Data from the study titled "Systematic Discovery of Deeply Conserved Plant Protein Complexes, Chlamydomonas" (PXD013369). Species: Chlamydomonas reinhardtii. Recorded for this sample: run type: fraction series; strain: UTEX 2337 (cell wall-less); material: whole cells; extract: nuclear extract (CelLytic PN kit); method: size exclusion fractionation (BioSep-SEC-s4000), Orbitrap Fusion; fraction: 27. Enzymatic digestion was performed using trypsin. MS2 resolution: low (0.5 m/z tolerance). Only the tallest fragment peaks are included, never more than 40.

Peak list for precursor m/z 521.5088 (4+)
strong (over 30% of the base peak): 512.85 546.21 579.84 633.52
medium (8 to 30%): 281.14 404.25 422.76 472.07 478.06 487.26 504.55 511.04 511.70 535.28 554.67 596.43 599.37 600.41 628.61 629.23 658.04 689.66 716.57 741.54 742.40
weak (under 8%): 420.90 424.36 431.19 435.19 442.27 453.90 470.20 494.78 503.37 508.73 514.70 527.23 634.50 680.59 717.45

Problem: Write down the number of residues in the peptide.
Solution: A total of 19 residues.

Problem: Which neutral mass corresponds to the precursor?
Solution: By the relation M = (m/z − 1.00728) × 4, M is 2082.006 Da.

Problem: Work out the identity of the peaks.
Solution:
404.25  y4
535.28  y5
628.61  y11(2+)
741.54  y13(2+)
494.78  y13(3+)
546.21  y15(3+)
579.84  y16(3+)
472.07  b9(2+)
599.37  b11(2+)
431.19  b4-NH3
487.26  b5-H2O
716.57  b13-H2O(2+)

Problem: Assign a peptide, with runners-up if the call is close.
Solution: QAFTGPPENVRDHVMAASR (prob. 99%)

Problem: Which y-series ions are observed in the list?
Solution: y4, y5, y11, y13, y15 and y16.